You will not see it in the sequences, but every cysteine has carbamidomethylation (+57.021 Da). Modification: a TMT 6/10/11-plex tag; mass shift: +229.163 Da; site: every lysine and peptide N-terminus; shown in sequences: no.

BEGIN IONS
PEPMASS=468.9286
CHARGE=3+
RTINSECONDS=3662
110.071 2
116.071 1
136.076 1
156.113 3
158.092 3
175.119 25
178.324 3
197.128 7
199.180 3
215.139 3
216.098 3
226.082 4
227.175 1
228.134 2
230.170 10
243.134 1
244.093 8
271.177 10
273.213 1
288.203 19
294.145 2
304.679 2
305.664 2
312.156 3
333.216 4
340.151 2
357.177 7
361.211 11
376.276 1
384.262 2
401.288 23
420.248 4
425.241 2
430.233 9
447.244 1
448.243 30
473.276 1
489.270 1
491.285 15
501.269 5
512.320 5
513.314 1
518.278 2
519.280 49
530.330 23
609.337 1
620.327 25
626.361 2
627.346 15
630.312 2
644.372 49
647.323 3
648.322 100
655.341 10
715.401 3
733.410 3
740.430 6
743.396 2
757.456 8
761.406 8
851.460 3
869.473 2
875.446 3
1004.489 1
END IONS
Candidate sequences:
  MSAEINEIIR, 99%
Error: -0.4 ppm; Intensity explained: 90%; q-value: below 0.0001; Species: Homo sapiens; Measured neutral mass: 1403.764 Da; Order not shown by the fragments: none
Annotation:
| m/z | ion |
|---|---|
| 158.09 | y1-NH3 |
| 175.12 | y1 |
| 199.18 | internal II-CO |
| 215.14 | internal EI-CO |
| 216.10 | internal NE-CO |
| 226.08 | internal NE-H2O |
| 227.18 | internal II |
| 228.13 | internal IN |
| 230.17 | cleaved tag |
| 243.13 | internal EI |
| 244.09 | internal NE |
| 271.18 | y2-NH3 |
| 288.20 | y2 |
| 333.22 | a1 |
| 357.18 | internal EIN |
| 361.21 | b1 |
| 384.26 | y3-NH3 |
| 401.29 | y3 |
| 420.25 | a2 |
| 430.23 | b2-H2O |
| 448.24 | b2 |
| 491.29 | a3 |
| 501.27 | b3-H2O |
| 512.32 | y4-H2O |
| 519.28 | b3 |
| 530.33 | y4 |
| 620.33 | a4 |
| 626.36 | y5-H2O |
| 627.35 | y5-NH3 |
| 630.31 | b4-H2O |
| 644.37 | y5 |
| 648.32 | b4 |
| 733.41 | a5 |
| 740.43 | y6-NH3 |
| 743.40 | b5-H2O |
| 757.46 | y6 |
| 761.41 | b5 |
| 869.47 | y7-NH3 |
| 875.45 | b6 |
| 1004.49 | b7 |

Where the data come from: In terms of species, the sample is from Homo sapiens. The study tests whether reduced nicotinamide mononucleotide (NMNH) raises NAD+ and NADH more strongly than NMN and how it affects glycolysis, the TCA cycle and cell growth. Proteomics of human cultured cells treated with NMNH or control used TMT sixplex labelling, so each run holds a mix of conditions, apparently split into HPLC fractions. Recorded for this sample: material: cultured cells. The digest was prepared with trypsin. MS2 spectra: HCD, acquired on Orbitrap Fusion Lumos.